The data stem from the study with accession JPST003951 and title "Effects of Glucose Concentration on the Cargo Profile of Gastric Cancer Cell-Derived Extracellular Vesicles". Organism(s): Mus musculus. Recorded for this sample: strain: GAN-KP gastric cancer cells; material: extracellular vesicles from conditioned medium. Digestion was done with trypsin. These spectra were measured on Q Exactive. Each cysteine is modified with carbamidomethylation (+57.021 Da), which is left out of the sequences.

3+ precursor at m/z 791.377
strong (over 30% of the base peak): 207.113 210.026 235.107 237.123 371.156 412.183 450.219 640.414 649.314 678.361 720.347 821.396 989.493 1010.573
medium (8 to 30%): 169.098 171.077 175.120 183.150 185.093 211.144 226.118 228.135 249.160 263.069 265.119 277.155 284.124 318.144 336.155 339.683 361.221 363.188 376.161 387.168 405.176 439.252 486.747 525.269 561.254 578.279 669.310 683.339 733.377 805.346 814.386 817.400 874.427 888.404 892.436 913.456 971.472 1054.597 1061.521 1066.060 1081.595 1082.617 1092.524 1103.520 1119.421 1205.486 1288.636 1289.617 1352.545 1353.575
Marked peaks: 363.188 -> y3 +SEK | 450.219 -> y4 +S | 578.279 -> y5 +Q | 649.314 -> y6 +A | 720.347 -> y7 +A | 821.396 -> y8 +T | 892.436 -> y9 +A | 989.493 -> y10 +P | 1103.520 -> y11 +N | 235.107 -> b2 +AY | 336.155 -> b3 +T | 561.254 -> y5-NH3 | 874.427 -> y9-H2O | 971.472 -> y10-H2O | 805.346 -> y15-NH3^2 | 318.144 -> b3-H2O | 405.176 -> b4-H2O | 207.113 -> a2 | 376.161 -> internal FNN | 439.252 -> internal PLID
Top candidate: AYTSPLIDM[+15.9949]FNNPATAAQSSEK
How sure: secure
Modified residues: oxidation on M9; Formula: C102H158N26O37S; Calculated mass: 2371.1002 Da; Cleavages seen: 11 of 21; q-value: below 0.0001; Protein match: BAR/IMD domain-containing adapter protein 2-like 1 (Baiap2l1, Q9DBJ3); Protein's organism: Mus musculus; Order not shown by the fragments: A1-Y2, S4-N11, S20-K22